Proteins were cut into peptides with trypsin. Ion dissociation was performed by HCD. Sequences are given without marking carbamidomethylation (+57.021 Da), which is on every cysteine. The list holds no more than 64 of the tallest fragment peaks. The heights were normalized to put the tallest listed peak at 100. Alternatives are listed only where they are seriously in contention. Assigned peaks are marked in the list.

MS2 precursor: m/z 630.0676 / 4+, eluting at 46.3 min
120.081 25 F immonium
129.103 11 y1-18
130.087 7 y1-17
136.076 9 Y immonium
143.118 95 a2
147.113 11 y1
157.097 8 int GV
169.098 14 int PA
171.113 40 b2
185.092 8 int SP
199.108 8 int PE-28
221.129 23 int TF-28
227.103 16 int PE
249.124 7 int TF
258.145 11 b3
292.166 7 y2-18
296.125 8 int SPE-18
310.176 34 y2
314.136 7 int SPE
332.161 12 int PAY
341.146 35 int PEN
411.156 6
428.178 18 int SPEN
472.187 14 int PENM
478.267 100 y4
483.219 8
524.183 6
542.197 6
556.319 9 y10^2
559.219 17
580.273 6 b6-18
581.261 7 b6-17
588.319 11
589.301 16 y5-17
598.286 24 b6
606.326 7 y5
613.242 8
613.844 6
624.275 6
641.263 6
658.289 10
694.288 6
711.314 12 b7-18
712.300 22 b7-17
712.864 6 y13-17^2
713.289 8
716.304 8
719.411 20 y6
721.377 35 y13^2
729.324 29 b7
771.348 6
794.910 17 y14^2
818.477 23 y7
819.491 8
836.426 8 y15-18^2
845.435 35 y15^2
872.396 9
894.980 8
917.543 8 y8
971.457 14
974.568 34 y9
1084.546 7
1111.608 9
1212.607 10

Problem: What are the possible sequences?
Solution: AVSPENMVTFSENHGVVIQPAYK
How sure: 99%

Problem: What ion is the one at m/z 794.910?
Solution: That peak, m/z 794.910, is y14^2: the last 14 residues (FSENHGVVIQPAYK), charge 2+.

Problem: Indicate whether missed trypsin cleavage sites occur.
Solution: No, none.

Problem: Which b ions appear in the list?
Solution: b2, b3, b6 and b7.

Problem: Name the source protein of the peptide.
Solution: OX-2 membrane glycoprotein (CD200, P41217), residues 69 to 91.